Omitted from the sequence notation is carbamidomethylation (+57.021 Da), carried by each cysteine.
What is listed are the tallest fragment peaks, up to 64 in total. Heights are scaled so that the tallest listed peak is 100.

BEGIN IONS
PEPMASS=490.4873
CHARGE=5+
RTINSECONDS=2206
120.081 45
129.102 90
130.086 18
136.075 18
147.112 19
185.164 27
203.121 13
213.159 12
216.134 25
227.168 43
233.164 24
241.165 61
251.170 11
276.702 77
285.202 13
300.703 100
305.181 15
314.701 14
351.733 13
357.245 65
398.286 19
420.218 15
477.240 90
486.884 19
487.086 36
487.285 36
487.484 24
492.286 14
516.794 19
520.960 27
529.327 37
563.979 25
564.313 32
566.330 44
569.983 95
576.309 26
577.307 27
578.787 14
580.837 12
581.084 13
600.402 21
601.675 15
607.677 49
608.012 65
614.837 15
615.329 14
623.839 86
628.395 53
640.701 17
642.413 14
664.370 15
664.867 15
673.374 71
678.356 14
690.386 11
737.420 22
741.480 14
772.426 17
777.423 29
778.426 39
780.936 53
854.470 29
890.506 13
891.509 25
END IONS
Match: RKLMVIFSKVDVNTDRKISAK
Reliability: very strong
Modifications: none
Elemental formula: C108H190N32O30S
Calculated mass: 2447.4046 Da
Precursor mass error: -1.8 ppm
Matched intensity: 59%
Bond coverage: 14 of 20
From protein: 45 kDa calcium-binding protein (SDF4, Q9BRK5)
Protein's organism: Homo sapiens
Measured neutral mass: 2447.400 Da
Fragment assignments: 147.112 -> y1, 305.181 -> y3, 351.733 -> y6++, 516.794 -> y9++, 566.330 -> y10++, 623.839 -> y11++, 673.374 -> y12++, 737.420 -> y13++, 780.936 -> y14++, 520.960 -> y14+++, 854.470 -> y15++, 569.983 -> y15+++, 607.677 -> y16+++, 640.701 -> y17+++, 285.202 -> b2, 398.286 -> b3, 529.327 -> b4, 628.395 -> b5, 314.701 -> b5++, 741.480 -> b6, 129.102 -> y1-H2O, 130.086 -> y1-NH3, 614.837 -> y11-H2O++, 615.329 -> y11-NH3++, 664.370 -> y12-H2O++, 664.867 -> y12-NH3++, 772.426 -> y14-NH3++, 600.402 -> a5, 486.884 -> p-H2O^5, 487.086 -> p-NH3^5, 185.164 -> int VI-CO, 213.159 -> int VI, 216.134 -> int SK, 120.081 -> imm(F), 487.285 -> p-NH3^5 M+1, 487.484 -> p-NH3^5 M+2, 608.012 -> y16+++ M+1

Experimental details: In terms of species, the sample is from Homo sapiens. The proteins underwent trypsin digestion. Dissociation method: HCD.